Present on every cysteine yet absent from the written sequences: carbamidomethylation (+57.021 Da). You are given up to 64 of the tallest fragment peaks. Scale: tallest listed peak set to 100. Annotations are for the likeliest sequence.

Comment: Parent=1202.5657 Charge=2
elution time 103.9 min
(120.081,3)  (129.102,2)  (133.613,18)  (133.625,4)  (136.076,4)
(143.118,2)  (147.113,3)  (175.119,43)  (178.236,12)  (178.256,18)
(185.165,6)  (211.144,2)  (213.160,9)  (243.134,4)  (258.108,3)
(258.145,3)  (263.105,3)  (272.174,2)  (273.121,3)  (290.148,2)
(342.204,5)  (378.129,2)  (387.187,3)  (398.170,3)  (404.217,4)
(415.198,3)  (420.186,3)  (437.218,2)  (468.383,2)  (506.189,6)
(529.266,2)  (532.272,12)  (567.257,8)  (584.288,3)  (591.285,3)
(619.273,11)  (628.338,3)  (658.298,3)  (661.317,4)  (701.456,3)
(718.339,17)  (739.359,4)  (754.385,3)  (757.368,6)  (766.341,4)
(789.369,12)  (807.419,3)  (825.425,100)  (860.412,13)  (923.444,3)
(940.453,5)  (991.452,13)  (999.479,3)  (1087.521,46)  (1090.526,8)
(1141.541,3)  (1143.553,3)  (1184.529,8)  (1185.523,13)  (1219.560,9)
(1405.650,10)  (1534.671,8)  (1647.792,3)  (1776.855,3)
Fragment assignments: y1 +K (147.113), y3 +QE (404.217), y5 +GA (532.272), y6 +E (661.317), y7 +G (718.339), y8 +A (789.369), y9 +A (860.412), y10 +M (991.452), y11 +V (1090.526), y12 +E (1219.560), y13 +W (1405.650), y14 +E (1534.671), y15 +L (1647.792), b2 +VL (213.160), b3 +E (342.204), b7 (628.338), b8 +E (757.368), y1-H2O (129.102), y2-H2O (258.145), y3-NH3 (387.187), b8-H2O (739.359), a2 (185.165), internal-GAE (258.108), internal-WEV (415.198)
Top hit: VLEASGAELEWEVMAAGEGAQEK (90%)
Chemical formula: C103H162N26O38S | Monoisotopic mass: 2403.1264 Da | Precursor mass error: -4.0 ppm | Bonds covered: 16 of 22 | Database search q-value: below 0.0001 | Observed mass: 2403.117 Da | Order not fixed by the main ion series: V1-L2, A4-A7, G19-A20, Q21-E22

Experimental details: Sample origin: Moorella thermoacetica ATCC 39073. The proteins had been digested by trypsin. MS instrument: Orbitrap Fusion Lumos | fragmentation: HCD.